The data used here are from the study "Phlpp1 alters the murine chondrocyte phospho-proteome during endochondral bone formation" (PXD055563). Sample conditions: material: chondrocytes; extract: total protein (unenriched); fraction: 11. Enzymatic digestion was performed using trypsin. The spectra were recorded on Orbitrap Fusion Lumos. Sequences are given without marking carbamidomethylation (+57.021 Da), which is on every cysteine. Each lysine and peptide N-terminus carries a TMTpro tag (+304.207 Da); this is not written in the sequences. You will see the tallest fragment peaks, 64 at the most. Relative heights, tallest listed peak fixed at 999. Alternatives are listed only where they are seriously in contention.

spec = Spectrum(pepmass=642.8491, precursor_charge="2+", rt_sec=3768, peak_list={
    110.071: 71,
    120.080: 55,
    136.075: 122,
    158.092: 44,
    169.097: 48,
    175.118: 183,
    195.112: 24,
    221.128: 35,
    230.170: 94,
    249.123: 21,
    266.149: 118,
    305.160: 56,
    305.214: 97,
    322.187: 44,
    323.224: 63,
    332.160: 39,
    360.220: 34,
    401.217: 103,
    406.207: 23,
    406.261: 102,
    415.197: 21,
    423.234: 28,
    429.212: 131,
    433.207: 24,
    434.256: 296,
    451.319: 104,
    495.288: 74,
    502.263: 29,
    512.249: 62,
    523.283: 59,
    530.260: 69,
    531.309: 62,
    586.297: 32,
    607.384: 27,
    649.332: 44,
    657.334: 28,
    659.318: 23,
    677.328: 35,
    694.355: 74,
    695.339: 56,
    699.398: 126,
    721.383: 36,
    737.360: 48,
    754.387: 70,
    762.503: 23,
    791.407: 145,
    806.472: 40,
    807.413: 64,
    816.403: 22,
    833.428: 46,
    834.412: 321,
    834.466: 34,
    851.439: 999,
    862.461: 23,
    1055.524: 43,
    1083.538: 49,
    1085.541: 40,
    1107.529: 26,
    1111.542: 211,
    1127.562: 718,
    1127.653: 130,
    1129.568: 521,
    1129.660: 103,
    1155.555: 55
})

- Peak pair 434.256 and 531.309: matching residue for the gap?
  The separation is 97.053, consistent with proline (P) at residue mass 97.053.

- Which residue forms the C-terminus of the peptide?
  Arginine (R).

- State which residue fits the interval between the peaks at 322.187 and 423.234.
  Peak-to-peak difference 101.047; matches threonine (T), residue mass 101.048.

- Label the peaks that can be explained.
  175.118 = y1 +R | 322.187 = y2 +F | 423.234 = y3 +T | 586.297 = y4 +Y | 657.334 = y5 +A | 754.387 = y6 +P | 851.439 = y7 +P | 434.256 = b1 +E | 531.309 = b2 +P | 699.398 = b4 +PA | 862.461 = b5 +Y | 158.092 = y1-NH3 | 305.160 = y2-NH3 | 406.207 = y3-NH3 | 737.360 = y6-NH3 | 833.428 = y7-H2O | 834.412 = y7-NH3 | 406.261 = a1 | 834.466 = a5 | 169.097 = int. PA | 195.112 = int. PP | 221.128 = int. TF-CO | 249.123 = int. TF | 266.149 = int. PPA | 332.160 = int. PAY | 429.212 = int. PPAY | 433.207 = int. PAYT | 530.260 = int. PPAYT | 677.328 = int. PPAYTF | 120.080 = imm F | 136.075 = imm Y | 305.214 = intact tag

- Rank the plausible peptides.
  EPPAYTFR
Confidence in the match: 99%